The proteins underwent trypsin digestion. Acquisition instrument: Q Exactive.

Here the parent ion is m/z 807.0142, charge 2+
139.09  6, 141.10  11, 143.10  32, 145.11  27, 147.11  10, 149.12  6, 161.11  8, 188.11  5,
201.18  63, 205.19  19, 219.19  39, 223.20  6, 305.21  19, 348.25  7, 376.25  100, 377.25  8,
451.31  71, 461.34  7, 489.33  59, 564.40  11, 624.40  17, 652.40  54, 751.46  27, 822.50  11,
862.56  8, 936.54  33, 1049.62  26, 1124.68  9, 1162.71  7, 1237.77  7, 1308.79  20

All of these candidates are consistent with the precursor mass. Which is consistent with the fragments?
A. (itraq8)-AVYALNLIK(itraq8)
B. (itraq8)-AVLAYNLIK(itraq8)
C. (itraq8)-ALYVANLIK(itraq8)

Candidate C: (itraq8)-ALYVANLIK(itraq8). Matched b and y ions by option: 8 for A, 8 for B and 13 for C.

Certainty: near certain, 99%
Interpreted peaks: 376.25 -> b1, 451.31 -> y1, 489.33 -> b2, 652.40 -> b3, 936.54 -> b6, 751.46 -> b4, 1049.62 -> b7, 305.21 -> whole tag, 624.40 -> a3, 564.40 -> y2, 822.50 -> b5, 1124.68 -> y7, 862.56 -> y5, 1162.71 -> b8, 348.25 -> a1, 461.34 -> a2, 1237.77 -> y8